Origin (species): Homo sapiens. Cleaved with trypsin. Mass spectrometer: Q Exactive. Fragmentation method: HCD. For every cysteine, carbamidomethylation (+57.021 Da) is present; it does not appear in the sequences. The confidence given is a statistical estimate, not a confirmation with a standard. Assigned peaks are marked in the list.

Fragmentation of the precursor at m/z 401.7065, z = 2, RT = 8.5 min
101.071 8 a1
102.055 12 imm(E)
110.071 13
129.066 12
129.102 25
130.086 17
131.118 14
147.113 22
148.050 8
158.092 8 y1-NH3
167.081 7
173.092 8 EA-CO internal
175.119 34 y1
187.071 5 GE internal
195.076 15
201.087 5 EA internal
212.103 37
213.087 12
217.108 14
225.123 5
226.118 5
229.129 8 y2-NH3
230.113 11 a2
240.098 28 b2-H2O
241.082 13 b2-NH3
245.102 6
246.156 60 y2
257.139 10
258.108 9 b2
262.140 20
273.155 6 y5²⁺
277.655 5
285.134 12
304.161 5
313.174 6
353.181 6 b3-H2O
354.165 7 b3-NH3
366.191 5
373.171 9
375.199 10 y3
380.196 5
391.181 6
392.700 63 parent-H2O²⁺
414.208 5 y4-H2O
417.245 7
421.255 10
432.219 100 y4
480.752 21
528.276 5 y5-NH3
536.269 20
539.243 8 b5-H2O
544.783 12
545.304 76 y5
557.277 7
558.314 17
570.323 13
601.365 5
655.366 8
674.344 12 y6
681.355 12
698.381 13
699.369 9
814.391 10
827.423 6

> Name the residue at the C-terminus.
That is arginine (R).

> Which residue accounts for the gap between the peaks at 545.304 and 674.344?
The gap is 129.040, which matches glutamate (E), residue mass 129.043.

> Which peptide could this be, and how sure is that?
QELGEAR (0.99)

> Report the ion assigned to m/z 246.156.
Peak at m/z 246.156, assigned y2: the last 2 residues (AR), charge 1+.

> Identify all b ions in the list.
b2.